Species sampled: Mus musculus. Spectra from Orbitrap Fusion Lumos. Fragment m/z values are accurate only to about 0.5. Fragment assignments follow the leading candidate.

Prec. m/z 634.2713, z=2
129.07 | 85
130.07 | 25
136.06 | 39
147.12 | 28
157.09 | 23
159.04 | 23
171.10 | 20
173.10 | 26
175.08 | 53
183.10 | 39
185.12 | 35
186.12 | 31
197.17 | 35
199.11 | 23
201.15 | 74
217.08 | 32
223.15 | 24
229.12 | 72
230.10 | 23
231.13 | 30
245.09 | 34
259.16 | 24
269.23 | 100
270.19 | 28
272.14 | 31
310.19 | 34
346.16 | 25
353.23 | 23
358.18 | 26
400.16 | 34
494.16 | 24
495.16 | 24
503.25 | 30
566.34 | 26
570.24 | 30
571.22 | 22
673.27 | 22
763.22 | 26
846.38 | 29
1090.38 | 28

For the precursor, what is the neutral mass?
The neutral mass is 1266.528 Da, from (m/z − 1.00728) × 2.

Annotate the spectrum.
- y2 +HL, 269.23
- y3 +M, 400.16
- y6 +ESM[Oxidation], 763.22
- b2 +ID, 229.12
- b3 +E, 358.18
- a2, 201.15

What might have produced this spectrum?
IDEFESM[Oxidation]MHL, probability 0.90; alternatively IDEFESMM[Oxidation]HL, probability 0.05
These differ only in where the modification sits.

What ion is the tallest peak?
The peak at m/z 269.23 comes from y2, that is, the last 2 residues (HL), charge 1+.

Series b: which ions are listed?
b2 and b3.